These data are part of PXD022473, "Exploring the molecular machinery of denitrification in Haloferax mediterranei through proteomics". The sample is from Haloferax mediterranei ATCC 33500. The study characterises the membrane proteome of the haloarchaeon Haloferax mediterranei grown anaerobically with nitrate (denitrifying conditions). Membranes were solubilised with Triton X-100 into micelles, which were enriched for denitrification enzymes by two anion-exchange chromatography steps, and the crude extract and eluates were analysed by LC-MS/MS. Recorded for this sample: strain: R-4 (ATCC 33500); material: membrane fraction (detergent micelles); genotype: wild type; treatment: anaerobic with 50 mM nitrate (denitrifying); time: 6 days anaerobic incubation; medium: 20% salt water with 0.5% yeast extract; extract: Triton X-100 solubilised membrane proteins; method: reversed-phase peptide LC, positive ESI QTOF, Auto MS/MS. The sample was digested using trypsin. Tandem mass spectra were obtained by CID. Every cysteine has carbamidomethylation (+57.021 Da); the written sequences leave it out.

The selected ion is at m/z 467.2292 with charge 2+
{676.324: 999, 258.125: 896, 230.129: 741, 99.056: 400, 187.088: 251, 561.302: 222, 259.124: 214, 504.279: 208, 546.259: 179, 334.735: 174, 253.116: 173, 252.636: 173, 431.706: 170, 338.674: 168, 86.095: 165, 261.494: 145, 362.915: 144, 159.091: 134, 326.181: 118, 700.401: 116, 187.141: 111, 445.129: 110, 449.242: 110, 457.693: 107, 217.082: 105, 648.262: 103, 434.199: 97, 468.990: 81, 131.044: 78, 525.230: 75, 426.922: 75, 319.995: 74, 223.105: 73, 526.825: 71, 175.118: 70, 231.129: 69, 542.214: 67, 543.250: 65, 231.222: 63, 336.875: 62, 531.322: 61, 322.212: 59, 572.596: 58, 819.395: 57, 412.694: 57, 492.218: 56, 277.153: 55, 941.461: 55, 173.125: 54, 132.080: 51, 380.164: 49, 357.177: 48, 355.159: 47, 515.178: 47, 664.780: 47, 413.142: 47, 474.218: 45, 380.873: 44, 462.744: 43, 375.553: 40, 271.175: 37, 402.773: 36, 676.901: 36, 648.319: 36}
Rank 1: AWN[Deamidated]GLSER (90%)
PTMs: deamidation on N3
Molecular formula: C40H60N12O14
Theoretical neutral mass: 932.4352 Da
Mass error: +9.3 ppm
Intensity explained: 44%
Bonds covered: 6 of 7
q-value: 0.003
Protein's organism: Haloferax mediterranei
Order not shown by the fragments: S6-E7
What each peak is:
86.095: imm. L/I
159.091: imm. W
175.118: y1
217.082: SE internal
230.129: a2
258.125: b2
413.142: b4-NH3
431.706: y7++
504.279: y4
543.250: b5
561.302: y5
676.324: y6